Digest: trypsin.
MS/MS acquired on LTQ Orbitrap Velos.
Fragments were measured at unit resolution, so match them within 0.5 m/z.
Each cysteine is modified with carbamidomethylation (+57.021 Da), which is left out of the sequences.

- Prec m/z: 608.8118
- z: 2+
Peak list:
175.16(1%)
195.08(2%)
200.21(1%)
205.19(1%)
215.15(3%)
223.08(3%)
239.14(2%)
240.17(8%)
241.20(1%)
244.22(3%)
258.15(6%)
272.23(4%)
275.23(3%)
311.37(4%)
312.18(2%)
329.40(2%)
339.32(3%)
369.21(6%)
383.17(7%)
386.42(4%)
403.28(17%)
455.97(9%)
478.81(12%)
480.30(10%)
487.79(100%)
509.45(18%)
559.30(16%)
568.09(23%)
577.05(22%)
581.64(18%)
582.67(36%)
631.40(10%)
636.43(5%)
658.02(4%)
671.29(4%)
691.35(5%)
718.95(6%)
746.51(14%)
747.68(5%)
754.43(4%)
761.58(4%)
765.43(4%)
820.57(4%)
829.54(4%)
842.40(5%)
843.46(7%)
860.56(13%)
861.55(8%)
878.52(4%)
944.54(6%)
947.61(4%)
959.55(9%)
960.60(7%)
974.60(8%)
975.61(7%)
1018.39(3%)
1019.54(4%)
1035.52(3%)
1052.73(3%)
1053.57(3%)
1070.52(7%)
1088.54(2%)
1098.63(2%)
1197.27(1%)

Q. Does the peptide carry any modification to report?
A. No, nothing to report.

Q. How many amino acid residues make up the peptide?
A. Peptide length = 10 residues.

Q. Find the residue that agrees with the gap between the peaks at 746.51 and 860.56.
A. For a gap of 114.05, the match is asparagine (N), with residue mass 114.04.

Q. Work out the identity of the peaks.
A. b(2)-H2O = 240.17 | y(2) = 275.23 | b(3)-H2O = 339.32 | y(3) = 403.28 | y(8)^2 = 480.30 | y(5) = 631.40 | y(6) = 746.51 | y(6) iso1 = 747.68 | y(7)-H2O = 842.40 | y(7)-NH3 = 843.46 | y(7) = 860.56 | y(7) iso1 = 861.55 | y(8) = 959.55 | b(9)-NH3 = 1053.57

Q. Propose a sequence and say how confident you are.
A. EQVNDLDKQK
Est. probability: 99%
Next best: nothing close

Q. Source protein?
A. Melanoma inhibitory activity protein 2 (Mia2, Q91ZV0), residues 831 to 840.

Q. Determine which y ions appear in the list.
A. y2, y3, y5, y6, y7 and y8.